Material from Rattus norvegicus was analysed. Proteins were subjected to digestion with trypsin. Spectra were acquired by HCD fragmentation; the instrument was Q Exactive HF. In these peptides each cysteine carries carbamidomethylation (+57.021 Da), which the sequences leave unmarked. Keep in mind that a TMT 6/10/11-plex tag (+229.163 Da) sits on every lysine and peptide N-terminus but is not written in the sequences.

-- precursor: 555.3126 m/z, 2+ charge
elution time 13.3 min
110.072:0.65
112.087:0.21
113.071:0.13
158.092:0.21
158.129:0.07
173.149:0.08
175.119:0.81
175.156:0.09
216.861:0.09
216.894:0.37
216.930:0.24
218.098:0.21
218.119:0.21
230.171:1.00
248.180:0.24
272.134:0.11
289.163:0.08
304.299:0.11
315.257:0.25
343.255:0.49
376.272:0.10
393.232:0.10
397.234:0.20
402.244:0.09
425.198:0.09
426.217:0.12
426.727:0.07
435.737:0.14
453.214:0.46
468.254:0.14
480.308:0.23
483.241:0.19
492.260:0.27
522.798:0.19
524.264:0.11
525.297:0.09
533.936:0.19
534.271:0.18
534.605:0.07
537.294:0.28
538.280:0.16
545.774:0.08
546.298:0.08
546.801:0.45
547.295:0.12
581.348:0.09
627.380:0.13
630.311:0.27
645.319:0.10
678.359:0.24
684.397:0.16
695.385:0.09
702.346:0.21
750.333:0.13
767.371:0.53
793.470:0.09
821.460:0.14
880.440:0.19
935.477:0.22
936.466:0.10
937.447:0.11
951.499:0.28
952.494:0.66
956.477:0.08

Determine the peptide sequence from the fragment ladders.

The precursor, m/z 555.3126 with charge state 2+, has neutral mass 1108.611 Da.

y series, C-terminal residue first, counted from water plus a proton (19.018):
y1 175.119: +156.101 = R
y2 289.163: +114.044 = N
y3 426.217: +137.054 = H
y4 483.241: +57.024 = G
y5 630.311: +147.070 = F
y6 767.371: +137.060 = H
From the last y ion to the whole peptide (MH+): 342.25 = L/I with the terminal +229.16

Beginning at a proton (1.007), read the b ions from the N-terminus:
b1 343.255: +342.248 = L/I with the terminal +229.16
b2 480.308: +137.053 = H
b3 627.380: +147.072 = F
b4 684.397: +57.017 = G
b5 821.460: +137.063 = H
Going from the last b ion to the whole peptide (MH+ minus water): 270.15 = perhaps N + R (order unknown)

The matching sequence is LHFGHNR, which has a calculated mass of 1108.609 Da. These steps cannot tell L from I.

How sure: confident, 99%
Fragment annotation: H immonium (110.072); R-NH3 immonium (112.087); y(1)-NH3 (158.092); y(1) (175.119); tag ion (230.171); y(2)-NH3 (272.134); y(2) (289.163); a(1) (315.257); b(1) (343.255); y(3) (426.217); b(6)²⁺ (468.254); b(2) (480.308); y(4) (483.241); precursor-H2O²⁺ (546.298); precursor-NH3²⁺ (546.801); b(3) (627.380); y(5) (630.311); b(4) (684.397); y(6)-NH3 (750.333); y(6) (767.371); a(5) (793.470); b(5) (821.460)